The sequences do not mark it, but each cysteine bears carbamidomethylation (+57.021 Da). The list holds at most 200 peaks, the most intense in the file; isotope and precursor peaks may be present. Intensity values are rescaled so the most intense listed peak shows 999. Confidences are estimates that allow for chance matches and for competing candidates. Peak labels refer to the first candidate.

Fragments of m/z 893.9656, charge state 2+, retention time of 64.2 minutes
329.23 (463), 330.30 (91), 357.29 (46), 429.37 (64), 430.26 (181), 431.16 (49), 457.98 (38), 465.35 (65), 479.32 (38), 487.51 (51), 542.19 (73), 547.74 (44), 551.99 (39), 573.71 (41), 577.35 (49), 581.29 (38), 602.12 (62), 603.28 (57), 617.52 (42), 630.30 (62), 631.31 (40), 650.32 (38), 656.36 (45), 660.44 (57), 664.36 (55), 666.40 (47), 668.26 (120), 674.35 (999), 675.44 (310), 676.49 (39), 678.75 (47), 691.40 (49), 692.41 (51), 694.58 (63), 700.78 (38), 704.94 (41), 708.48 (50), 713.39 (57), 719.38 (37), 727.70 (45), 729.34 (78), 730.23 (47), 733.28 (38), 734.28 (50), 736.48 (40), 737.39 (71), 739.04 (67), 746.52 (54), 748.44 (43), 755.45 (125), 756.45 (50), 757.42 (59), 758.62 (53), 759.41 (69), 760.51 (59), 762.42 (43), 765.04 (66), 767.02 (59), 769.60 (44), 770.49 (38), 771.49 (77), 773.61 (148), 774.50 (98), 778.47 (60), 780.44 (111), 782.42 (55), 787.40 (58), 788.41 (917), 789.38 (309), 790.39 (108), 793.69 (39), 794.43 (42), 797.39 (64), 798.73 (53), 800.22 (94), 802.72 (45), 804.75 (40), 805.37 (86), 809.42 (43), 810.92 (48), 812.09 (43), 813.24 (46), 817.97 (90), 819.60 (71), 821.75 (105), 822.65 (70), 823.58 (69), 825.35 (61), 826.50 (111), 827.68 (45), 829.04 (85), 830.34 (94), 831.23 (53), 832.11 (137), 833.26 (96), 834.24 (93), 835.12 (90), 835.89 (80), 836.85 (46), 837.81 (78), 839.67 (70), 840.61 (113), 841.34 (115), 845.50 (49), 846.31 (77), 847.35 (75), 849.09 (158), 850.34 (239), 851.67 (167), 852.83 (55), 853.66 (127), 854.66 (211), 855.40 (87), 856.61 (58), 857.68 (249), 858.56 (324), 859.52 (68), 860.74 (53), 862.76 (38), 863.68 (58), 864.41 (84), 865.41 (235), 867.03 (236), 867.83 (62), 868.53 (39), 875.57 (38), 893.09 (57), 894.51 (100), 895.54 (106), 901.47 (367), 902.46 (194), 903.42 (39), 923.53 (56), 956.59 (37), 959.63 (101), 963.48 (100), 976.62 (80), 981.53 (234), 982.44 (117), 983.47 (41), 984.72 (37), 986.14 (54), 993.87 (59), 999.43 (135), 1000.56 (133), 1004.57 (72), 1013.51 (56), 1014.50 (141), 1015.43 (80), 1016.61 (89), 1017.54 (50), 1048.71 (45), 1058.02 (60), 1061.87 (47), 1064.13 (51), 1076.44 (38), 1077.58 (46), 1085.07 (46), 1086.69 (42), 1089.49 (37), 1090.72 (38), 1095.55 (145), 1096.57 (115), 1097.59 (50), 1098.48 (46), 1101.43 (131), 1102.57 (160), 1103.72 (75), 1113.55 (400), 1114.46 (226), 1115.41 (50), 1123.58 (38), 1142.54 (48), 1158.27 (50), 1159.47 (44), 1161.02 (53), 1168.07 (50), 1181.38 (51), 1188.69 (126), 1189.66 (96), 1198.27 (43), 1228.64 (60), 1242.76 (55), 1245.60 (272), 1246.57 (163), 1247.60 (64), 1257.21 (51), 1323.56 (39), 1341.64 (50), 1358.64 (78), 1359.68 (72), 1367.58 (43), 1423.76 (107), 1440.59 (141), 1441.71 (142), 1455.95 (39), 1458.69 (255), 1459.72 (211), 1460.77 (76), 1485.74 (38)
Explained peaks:
y6: 674.35
y7: 788.41
y3: 329.23
b11: 1113.55
y8: 901.47
y6 M+1: 675.44
y7 M+1: 789.38
y12: 1245.60
b14: 1458.69
b10-H2O: 981.53
b11 M+1: 1114.46
b14 M+1: 1459.72
y8 M+1: 902.46
y4: 430.26
y12 M+1: 1246.57
b11-H2O: 1095.55
b14-NH3: 1441.71
y9: 1014.50
b10: 999.43
y11: 1188.69
b7-H2O: 668.26
b10-H2O M+1: 982.44
y11 M+1: 1189.66
y9 M+1: 1015.43
y12-NH3: 1228.64
y4 M+1: 431.16
y5: 577.35
y6-H2O: 656.36
b6-H2O: 581.29
Proposed peptides:
* IEGELGSSLINPFTPGR, 0.99
Modifications: none | Matched intensity: 36% | Bonds covered: 9 of 16 | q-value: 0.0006 | Protein: Long-chain fatty acid transporter (PP_1689, Q88M85) | Order not shown by the fragments: I1-L5, P15-R17

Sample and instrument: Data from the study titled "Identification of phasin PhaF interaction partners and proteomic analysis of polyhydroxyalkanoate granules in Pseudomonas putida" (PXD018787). Sample: Pseudomonas putida KT2440. The study identifies proteins interacting with the PHA granule phasin PhaF in Pseudomonas putida KT2440 by His6-PhaF pull-down compared with no-bait controls on Ni-Sepharose. Separately, the PHA granule-associated proteome was determined using granules isolated by glycerol or sucrose gradient methods from cells grown under nitrogen-limited, PHA-accumulating conditions. Sample conditions: strain: KT2440; material: soluble cell lysate, Ni-Sepharose eluate; treatment: His6-PhaF bait pull-down; medium: M63 nitrogen-limited minimal medium with 15 mM sodium octanoate; time: 24 hours; extract: Ni-Sepharose affinity elution. Enzyme: trypsin. Fragment spectra were generated by CID and measured on LTQ Orbitrap Velos. Low-resolution MS/MS; allow 0.5 m/z on fragment masses.